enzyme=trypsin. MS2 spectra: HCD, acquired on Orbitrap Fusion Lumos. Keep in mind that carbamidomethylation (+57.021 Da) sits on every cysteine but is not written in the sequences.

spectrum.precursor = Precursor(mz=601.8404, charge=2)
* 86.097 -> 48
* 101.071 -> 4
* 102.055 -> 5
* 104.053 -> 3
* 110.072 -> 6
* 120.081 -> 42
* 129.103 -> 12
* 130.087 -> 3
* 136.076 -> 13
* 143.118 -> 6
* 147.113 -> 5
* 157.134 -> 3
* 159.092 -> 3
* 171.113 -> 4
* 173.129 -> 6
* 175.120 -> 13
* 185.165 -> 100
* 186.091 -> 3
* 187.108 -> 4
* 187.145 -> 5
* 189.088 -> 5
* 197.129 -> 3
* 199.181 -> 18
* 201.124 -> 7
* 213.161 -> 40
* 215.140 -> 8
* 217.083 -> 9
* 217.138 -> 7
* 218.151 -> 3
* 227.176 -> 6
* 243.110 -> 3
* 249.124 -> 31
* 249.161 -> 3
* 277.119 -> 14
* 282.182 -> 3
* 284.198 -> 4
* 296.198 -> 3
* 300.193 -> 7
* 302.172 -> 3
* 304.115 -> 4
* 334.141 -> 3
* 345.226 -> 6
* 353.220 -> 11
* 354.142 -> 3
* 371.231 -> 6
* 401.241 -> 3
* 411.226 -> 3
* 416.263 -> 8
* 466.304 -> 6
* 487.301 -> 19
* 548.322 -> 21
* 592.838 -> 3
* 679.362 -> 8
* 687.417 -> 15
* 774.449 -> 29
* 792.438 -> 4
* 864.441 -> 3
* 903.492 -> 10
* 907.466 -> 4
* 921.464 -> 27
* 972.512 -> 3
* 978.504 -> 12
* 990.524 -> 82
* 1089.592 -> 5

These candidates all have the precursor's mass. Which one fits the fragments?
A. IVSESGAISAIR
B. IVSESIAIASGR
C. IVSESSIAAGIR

The answer is IVSESSIAAGIR, option C.

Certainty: 99%
Fragment assignments: 175.120 is y1 | 345.226 is y3 | 416.263 is y4 | 487.301 is y5 | 687.417 is y7 | 774.449 is y8 | 903.492 is y9 | 990.524 is y10 | 1089.592 is y11 | 213.161 is b2 | 300.193 is b3 | 972.512 is y10-H2O | 282.182 is b3-H2O | 411.226 is b4-H2O | 185.165 is a2 | 592.838 is precursor-H2O++ | 143.118 is internal GI-CO | 171.113 is internal GI | 173.129 is internal SI-CO | 187.108 is internal VS | 189.088 is internal SE-CO | 201.124 is internal SI | 217.083 is internal SE | 304.115 is internal SES | 86.097 is immonium L/I | 102.055 is immonium E